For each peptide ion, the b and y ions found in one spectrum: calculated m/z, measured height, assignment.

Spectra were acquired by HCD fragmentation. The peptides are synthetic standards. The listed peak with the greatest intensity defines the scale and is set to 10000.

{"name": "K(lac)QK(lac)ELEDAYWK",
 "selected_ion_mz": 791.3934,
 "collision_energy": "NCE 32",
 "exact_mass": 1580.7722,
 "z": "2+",
 "peak_mz": [147.113,329.182,333.192,386.216,496.255,508.251,529.298,543.769,567.293,658.341,682.320,718.341,771.425,811.362,924.446,1015.494,1053.489,1086.531,1249.595,1253.605],
 "rel": [6465,9263,7236,2258,3455,248,10000,158,3069,1962,4541,849,1964,3103,3564,812,4377,529,259,6602],
 "label": ["y1","b2","y2","b5(2+)","y3","b7(2+)","b3","b8(2+)","y4","b4","y5","b10(2+)","b5","y6","y7","b7","y8","b8","b9","y9"]}

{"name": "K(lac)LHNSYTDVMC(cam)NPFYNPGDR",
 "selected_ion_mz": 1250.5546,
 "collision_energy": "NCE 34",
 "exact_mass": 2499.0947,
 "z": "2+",
 "peak_mz": [175.119,314.207,444.220,451.266,558.263,565.309,652.341,721.326,815.405,868.395,965.448,1031.479,1079.490,1130.548],
 "rel": [9204,857,10000,7959,4739,2229,1591,2839,771,1479,6494,1912,2571,1495],
 "label": ["y1","b2","y4","b3","y5","b4","b5","y6","b6","y7","y8","b8","y9","b9"]}

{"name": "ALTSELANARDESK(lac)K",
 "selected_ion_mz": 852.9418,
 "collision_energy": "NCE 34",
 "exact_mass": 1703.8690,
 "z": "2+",
 "peak_mz": [147.113,185.128,286.176,347.229,373.208,434.261,502.251,510.259,545.778,563.304,602.320,615.335,666.841,678.330,686.372,710.357,760.881,800.415,817.423,834.432,871.452,905.469,1019.512,1027.553,1090.549,1142.580,1203.633,1271.623,1332.675,1358.655,1419.707,1520.755,1558.771],
 "rel": [2263,5381,2480,2026,408,1671,1631,267,473,1129,1405,680,903,689,191,2394,5449,560,1262,1393,161,1846,5571,522,10000,1721,7119,1752,2766,1716,4932,3787,1292],
 "label": ["y1","b2","b3","y2","b4","y3","b5","y8(2+)","y9(2+)","y4","y10(2+)","b6","y11(2+)","y5","b7","y12(2+)","y13(2+)","b8","y14(2+)","y6","b9","y7","y8","b10","y9","b11","y10","b12","y11","b13","y12","y13","b14"]}

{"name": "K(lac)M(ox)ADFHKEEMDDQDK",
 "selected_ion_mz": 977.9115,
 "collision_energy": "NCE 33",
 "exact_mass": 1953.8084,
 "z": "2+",
 "peak_mz": [147.113,262.140,348.159,390.198,419.196,505.225,534.223,711.304,880.335,1009.378,1137.473,1274.532,1421.600],
 "rel": [5918,9292,4675,6992,3145,8350,4109,3501,4607,5317,10000,3926,3928],
 "label": ["y1","y2","b2","y3","b3","y4","b4","y11(2+)","y7","y8","y9","y10","y11"]}

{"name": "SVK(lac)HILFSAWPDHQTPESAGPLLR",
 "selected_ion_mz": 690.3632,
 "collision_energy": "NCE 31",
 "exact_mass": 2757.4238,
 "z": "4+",
 "peak_mz": [175.119,187.108,201.147,249.674,278.184,288.203,319.187,387.224,401.287,470.267,492.779,498.340,524.283,528.298,555.361,592.301,621.338,626.398,637.367,653.349,670.334,710.863,713.430,750.451,759.389,795.907,842.473,852.429,859.936,887.947,897.519,910.460,931.463,939.526,984.551,1004.997,1023.508,1040.573,1055.588,1168.632,1241.668,1305.691,1517.771],
 "rel": [4785,2969,240,4517,991,1788,1666,1456,3020,2235,367,5049,2703,734,10000,830,1851,4014,4246,762,99,567,8267,3997,7344,1864,720,2244,815,723,2773,3828,4258,5063,1649,1156,1305,4363,2812,1385,677,624,610],
 "label": ["y1","b2","y3(2+)","y4(2+)","y5(2+)","y2","b5(2+)","b3","y3","y9(2+)","b8(2+)","y4","b4","b9(2+)","y5","y16(3+)","b10(2+)","y6","b5","y12(2+)","y18(3+)","y13(2+)","y7","b6","y14(2+)","b13(2+)","y8","y15(2+)","b14(2+)","y16(2+)","b7","b15(2+)","y17(2+)","y9","b8","y18(2+)","b17(2+)","y10","b9","y11","b10","y12","y14"]}

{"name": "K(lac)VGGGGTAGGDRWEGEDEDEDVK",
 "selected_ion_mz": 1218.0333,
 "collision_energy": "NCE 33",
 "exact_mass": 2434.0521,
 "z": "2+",
 "peak_mz": [147.113,246.181,300.192,361.208,490.251,1035.411,1068.441,1095.446,1701.746,1945.816],
 "rel": [5669,10000,4038,5039,4312,4653,5181,4534,3877,2954],
 "label": ["y1","y2","b2","y3","y4","y9","y21(2+)","b21(2+)","b17","b19"]}

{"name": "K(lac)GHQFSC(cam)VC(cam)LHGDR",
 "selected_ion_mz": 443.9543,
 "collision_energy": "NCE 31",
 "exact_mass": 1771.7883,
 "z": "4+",
 "peak_mz": [175.119,198.106,242.617,258.145,262.135,290.146,299.159,335.669,347.167,395.204,484.226,523.262,597.310,670.331],
 "rel": [10000,988,3457,687,5815,1032,1036,1572,9277,6479,7573,4595,5063,1254],
 "label": ["y1","b3(2+)","y4(2+)","b2","b4(2+)","y2","y5(2+)","b5(2+)","y3","b3","y4","b4","y5","b5"]}

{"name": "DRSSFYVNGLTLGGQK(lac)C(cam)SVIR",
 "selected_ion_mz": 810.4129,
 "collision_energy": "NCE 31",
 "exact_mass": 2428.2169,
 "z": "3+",
 "peak_mz": [175.119,288.203,387.271,428.203,446.199,474.303,485.225,510.269,513.736,538.779,570.278,593.268,620.801,756.331,787.920,798.394,834.450,855.400,898.452,969.442,1019.530,1026.464,1036.036,1076.552,1139.548,1240.596,1290.683,1353.680,1410.701,1595.781,1955.928],
 "rel": [10000,3789,1005,984,252,4148,219,398,5264,480,470,2776,1140,5034,72,981,270,6562,479,2654,710,9277,87,6055,2878,2756,383,994,1068,392,130],
 "label": ["y1","y2","y3","b7(2+)","b4","y4","b8(2+)","y8(2+)","b9(2+)","y9(2+)","b10(2+)","b5","b11(2+)","b6","y14(2+)","b15(2+)","y6","b7","b16(2+)","b8","y8","b9","y18(2+)","y9","b10","b11","y11","b12","b13","b15","b17"]}

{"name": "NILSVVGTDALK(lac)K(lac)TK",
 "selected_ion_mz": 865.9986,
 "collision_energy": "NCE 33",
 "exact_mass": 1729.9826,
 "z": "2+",
 "peak_mz": [147.113,228.134,248.160,341.218,428.250,448.277,527.319,648.393,761.477,832.514,947.541,1048.589,1105.610,1204.678,1303.747,1390.779,1503.863],
 "rel": [685,10000,587,3674,1664,2981,331,3340,841,2136,1344,1869,8613,6597,1459,3164,1022],
 "label": ["y1","b2","y2","b3","b4","y3","b5","y4","y5","y6","y7","y8","y9","y10","y11","y12","y13"]}

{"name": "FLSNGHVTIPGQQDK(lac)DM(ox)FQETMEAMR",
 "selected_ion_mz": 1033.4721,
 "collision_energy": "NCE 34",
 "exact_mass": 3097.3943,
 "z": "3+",
 "peak_mz": [175.119,261.160,306.159,377.197,637.280,656.315,738.327,755.383,856.431,867.370,969.515,995.428,1142.497],
 "rel": [10000,2003,4490,2305,1873,4087,5430,3689,3618,6074,5205,2996,2197],
 "label": ["y1","b2","y2","y3","y5","b6","y6","b7","b8","y7","b9","y8","y9"]}

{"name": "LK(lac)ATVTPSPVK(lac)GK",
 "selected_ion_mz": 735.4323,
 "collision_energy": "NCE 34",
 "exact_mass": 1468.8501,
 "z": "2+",
 "peak_mz": [147.113,204.134,314.207,385.245,404.250,484.277,486.292,600.372,687.404,784.456,885.504,984.572,1085.620,1156.657],
 "rel": [1266,875,8818,3748,3281,219,843,5513,1168,10000,7520,2351,3569,7798],
 "label": ["y1","y2","b2","b3","y3","b9(2+)","b4","y5","y6","y7","y8","y9","y10","y11"]}

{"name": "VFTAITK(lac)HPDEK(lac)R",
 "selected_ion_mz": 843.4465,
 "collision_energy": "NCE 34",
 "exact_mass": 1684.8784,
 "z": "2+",
 "peak_mz": [175.119,247.144,348.192,375.235,419.229,504.278,534.298,716.357,720.378,853.416,970.536,1067.588,1154.580,1439.749],
 "rel": [1072,173,185,426,197,350,923,702,190,697,461,10000,889,379],
 "label": ["y1","b2","b3","y2","b4","y3","b9(2+)","y5","y11(2+)","y6","b8","b9","y8","y11"]}

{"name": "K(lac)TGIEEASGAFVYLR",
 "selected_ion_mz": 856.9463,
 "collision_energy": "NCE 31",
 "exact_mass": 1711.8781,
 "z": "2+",
 "peak_mz": [175.119,288.203,302.171,359.193,401.203,451.266,472.277,550.335,582.283,621.312,730.362,825.462,912.494,983.531,1016.490,1112.573,1241.616,1354.700,1411.722,1512.769],
 "rel": [3088,1035,10000,7080,3591,4604,4131,445,1201,3428,416,1501,2169,7485,1187,4160,5591,879,6606,4160],
 "label": ["y1","y2","b2","b3","b7(2+)","y3","b4","y4","b11(2+)","y11(2+)","b6","y7","y8","y9","b10","y10","y11","y12","y13","y14"]}